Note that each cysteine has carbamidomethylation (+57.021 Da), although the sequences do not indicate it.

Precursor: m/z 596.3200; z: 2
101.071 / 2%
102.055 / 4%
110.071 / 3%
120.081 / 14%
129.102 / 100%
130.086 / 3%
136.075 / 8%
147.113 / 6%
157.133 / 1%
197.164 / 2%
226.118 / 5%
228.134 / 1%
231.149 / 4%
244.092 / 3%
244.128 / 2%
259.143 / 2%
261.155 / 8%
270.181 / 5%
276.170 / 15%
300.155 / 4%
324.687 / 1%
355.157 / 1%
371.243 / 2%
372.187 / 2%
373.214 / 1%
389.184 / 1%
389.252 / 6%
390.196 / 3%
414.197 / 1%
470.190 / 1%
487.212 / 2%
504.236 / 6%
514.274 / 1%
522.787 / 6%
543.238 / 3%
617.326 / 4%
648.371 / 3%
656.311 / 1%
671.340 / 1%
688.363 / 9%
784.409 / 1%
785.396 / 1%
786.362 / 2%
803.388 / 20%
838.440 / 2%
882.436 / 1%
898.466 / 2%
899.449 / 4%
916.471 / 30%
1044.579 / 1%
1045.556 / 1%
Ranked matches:
#1 FKIDALNENK (confidence 0.99)
Modified residues: none
Chemical formula: C53H86N14O17
Calculated mass: 1190.6295 Da
Mass error: -3.4 ppm
Backbone bonds with an ion: 9 of 9
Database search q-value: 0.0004
Source protein: Beta-lactoglobulin (LGB, P02754)
Protein positions: 98-107
Measured neutral mass: 1190.625 Da
Assigned peaks: 102.055 -> imm E | 120.081 -> imm F | 129.102 -> y1-H2O | 130.086 -> y1-NH3 | 147.113 -> y1 | 228.134 -> int. LN | 244.092 -> int. NE | 244.128 -> y2-NH3 | 259.143 -> b2-NH3 | 261.155 -> y2 | 276.170 -> b2 | 300.155 -> int. IDA | 371.243 -> b3-H2O | 372.187 -> y3-H2O | 389.252 -> b3 | 390.196 -> y3 | 414.197 -> int. DALN | 487.212 -> y4-NH3 | 504.236 -> y4 | 522.787 -> y9++ | 617.326 -> y5 | 671.340 -> y6-NH3 | 688.363 -> y6 | 786.362 -> y7-NH3 | 803.388 -> y7 | 898.466 -> y8-H2O | 899.449 -> y8-NH3 | 916.471 -> y8 | 1044.579 -> y9

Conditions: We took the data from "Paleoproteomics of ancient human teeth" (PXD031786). This one is from Homo sapiens. Proteins briefly migrated on SDS-PAGE, excised as a single band, cysteines alkylated, trypsin digested; label-free shotgun LC-MS/MS on an Orbitrap Exploris 480. Conditions of this sample: material: ancient tooth. The digesting enzyme was trypsin. Acquisition was done on Orbitrap Exploris 480.